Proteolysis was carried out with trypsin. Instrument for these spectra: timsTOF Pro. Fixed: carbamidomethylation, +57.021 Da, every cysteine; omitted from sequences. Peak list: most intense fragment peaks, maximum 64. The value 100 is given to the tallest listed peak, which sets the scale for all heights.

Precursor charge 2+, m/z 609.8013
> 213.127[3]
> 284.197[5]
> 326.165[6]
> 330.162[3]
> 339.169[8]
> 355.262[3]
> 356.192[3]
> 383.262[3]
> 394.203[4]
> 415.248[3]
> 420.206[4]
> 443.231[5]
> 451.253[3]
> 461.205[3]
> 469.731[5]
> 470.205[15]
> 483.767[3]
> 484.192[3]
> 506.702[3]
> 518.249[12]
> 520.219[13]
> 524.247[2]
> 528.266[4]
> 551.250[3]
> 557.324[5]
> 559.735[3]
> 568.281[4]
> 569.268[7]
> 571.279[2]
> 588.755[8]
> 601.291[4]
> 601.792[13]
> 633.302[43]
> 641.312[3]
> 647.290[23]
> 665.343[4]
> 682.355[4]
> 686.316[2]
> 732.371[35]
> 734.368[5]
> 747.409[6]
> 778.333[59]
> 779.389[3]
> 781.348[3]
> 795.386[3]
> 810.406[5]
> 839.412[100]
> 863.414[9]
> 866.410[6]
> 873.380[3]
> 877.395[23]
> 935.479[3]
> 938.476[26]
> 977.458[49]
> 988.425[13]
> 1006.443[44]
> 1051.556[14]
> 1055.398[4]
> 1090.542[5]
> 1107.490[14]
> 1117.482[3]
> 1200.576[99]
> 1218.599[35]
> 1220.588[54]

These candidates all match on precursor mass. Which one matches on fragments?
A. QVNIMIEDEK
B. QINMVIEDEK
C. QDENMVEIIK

B
b and y ions that find a matching peak: 3 for A, 7 for B and 1 for C.

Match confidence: 0.99
Peaks accounted for:
ion	m/z
y4	520.219
y5	633.302
y6	732.371
y7	863.414
y8	977.458
y9	1090.542
b3	356.192
b3-NH3	339.169
b4-NH3	470.205
b5-H2O	568.281
b5-NH3	569.268
b6-NH3	682.355
b7-H2O	810.406
prec-NH3²⁺	601.291
prec	1218.599